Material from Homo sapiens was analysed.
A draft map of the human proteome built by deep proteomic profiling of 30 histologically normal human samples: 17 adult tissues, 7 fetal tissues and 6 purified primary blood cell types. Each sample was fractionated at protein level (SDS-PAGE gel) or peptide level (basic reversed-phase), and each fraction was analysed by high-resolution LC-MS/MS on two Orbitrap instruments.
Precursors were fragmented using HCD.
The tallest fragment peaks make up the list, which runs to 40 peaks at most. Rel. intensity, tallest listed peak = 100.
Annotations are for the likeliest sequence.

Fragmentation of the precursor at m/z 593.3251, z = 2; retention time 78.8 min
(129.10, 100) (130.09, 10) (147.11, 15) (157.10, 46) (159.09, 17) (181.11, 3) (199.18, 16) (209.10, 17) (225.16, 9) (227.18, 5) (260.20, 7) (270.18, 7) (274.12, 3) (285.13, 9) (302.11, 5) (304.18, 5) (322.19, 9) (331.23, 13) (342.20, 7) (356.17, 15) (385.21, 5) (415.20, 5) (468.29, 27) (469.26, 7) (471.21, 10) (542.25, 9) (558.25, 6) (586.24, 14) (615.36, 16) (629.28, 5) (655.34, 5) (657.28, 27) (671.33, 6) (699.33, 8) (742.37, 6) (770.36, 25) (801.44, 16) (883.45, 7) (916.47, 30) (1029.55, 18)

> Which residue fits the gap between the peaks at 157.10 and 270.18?
The distance between the peaks is 113.08, which fits the residue mass of leucine or isoleucine (L/I), 113.08.

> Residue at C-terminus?
Residue: lysine (K).

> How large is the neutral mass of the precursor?
Taking the proton mass 1.00728 off the m/z and then multiplying by 2 gives 1184.636 Da.

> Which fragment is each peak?
147.11 y1 +K | 260.20 y2 +I | 331.23 y3 +A | 468.29 y4 +H | 615.36 y5 +F | 801.44 y6 +W | 916.47 y7 +D | 1029.55 y8 +L | 157.10 b1 +[+43.0058]-I | 270.18 b2 +L | 385.21 b3 +D | 130.09 y1-NH3 | 129.10 a1 | 181.11 internal HA-CO | 209.10 internal HA | 274.12 internal DW-CO | 285.13 internal FH | 302.11 internal DW | 322.19 internal HAI | 356.17 internal FHA | 415.20 internal LDW | 469.26 internal FHAI | 471.21 internal WFH | 542.25 internal WFHA | 586.24 internal DWFH | 159.09 imm W

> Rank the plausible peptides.
[+43.0058]-ILDWFHAIK
Match confidence: 0.99
Lower-ranked matches: none close

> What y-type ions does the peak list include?
y1, y2, y3, y4, y5, y6, y7 and y8.

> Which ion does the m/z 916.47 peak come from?
The identity of the m/z 916.47 peak is y7: the last 7 residues (DWFHAIK), charge 1+.

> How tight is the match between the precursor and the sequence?
Computed m/z 593.3244, giving +1.2 ppm error.

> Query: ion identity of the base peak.
The ion a1 gives the peak at m/z 129.10; it corresponds to the first residue (I), charge 1+, minus CO.